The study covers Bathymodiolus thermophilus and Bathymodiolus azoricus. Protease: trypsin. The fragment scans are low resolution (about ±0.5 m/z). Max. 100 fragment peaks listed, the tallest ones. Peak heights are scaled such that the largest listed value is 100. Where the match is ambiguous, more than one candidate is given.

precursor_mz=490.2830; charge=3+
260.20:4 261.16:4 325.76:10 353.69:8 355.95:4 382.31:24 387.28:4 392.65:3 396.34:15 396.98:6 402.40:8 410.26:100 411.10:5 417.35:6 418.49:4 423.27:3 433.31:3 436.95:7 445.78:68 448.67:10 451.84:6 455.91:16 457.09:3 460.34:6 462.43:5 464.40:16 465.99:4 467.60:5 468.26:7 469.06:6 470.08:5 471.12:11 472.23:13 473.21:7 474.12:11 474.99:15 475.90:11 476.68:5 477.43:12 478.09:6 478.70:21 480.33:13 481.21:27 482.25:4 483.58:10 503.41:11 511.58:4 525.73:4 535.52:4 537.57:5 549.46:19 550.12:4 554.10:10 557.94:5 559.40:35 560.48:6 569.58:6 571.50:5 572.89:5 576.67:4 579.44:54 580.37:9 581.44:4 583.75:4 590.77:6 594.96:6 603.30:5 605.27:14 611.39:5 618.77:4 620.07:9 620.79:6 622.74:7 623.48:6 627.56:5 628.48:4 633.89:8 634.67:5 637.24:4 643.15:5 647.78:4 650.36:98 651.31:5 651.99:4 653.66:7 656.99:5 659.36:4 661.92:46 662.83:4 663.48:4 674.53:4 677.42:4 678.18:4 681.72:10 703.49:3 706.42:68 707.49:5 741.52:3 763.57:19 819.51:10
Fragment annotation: 260.20 y2; 325.76 y6++; 353.69 b6++; 382.31 y7++; 410.26 b7++; 417.35 b3; 445.78 b8++; 455.91 y8++; 464.40 y4; 503.41 b9++; 559.40 b5; 560.48 b5 13C; 579.44 y5; 580.37 y5 13C; 605.27 b11++; 650.36 y6; 651.31 y6 13C; 661.92 b12++; 706.42 b6; 707.49 b6 13C; 763.57 y7; 819.51 b7
Best candidate: RIFAAFLADGFIK (confidence 0.99)
Bonds covered: 8 of 12
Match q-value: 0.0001
Neutral mass: 1467.827 Da